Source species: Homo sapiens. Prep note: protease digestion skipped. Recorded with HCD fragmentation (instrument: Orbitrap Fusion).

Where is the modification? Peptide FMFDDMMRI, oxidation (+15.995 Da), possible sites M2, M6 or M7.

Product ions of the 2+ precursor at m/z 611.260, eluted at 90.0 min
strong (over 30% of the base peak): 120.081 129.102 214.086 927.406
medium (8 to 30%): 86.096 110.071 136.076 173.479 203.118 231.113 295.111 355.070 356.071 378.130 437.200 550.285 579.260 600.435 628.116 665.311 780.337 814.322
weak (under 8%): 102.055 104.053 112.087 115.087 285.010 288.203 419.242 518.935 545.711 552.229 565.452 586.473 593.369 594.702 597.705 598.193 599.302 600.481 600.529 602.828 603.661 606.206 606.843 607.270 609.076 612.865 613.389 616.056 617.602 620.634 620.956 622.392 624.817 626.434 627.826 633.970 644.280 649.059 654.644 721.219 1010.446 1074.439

ion(s): y5 at 665.311, y6 at 780.337 and y7 at 927.406 | fits: M2 | does not fit: M6. The fragment evidence, y5 at 665.311, y6 at 780.337 and y7 at 927.406, agrees with M2 but not with M7. The modification is on M2: FM[Oxidation]FDDMMRI.

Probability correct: 99%
Peak annotations:
imm. L/I: 86.096
imm. M: 104.053
imm. R-17: 112.087
imm. F: 120.081
b2-64: 231.113
y2: 288.203
b2: 295.111
int FDD: 378.130
y3: 419.242
b8(2+): 545.711
y4: 550.285
p-64(2+): 579.260
y5: 665.311
y6: 780.337
y7: 927.406
y8-64: 1010.446
y8: 1074.439